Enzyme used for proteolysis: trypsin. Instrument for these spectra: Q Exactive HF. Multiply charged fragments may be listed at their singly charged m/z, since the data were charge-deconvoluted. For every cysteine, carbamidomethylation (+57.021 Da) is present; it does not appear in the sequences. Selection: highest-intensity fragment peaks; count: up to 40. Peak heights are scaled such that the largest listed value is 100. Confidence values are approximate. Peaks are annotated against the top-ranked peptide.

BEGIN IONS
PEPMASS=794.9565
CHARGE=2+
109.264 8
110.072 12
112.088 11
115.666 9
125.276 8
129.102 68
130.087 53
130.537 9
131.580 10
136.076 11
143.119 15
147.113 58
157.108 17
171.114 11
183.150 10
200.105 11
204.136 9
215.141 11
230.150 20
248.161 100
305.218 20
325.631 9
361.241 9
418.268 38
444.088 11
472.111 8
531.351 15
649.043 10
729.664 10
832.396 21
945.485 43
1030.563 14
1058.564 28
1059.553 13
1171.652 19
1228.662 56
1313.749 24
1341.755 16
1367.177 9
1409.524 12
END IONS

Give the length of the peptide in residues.
Peptide length = 14 residues.

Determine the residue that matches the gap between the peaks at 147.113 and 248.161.
Gap 101.048: threonine (T), residue mass 101.048.

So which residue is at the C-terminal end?
Lysine, written K.

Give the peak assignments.
y2 248.161
y1-18 129.102
y1 147.113
b11 1228.662
y1-17 130.087
b8 945.485
y4 418.268
b9 1058.564
b7 832.396
y2-18 230.150
b10 1171.652
b12 1341.755
y5 531.351
int LG-28 143.119
a9 1030.563
int IT 215.141
imm(Y) 136.076
imm(R-17) 112.088
int LG 171.114
y3 361.241

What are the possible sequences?
RPATYENLLLGITK
P(correct): 0.99

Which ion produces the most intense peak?
The ion y2 accounts for m/z 248.161: the last 2 residues (TK), charge 1+.

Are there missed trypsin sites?
None were missed.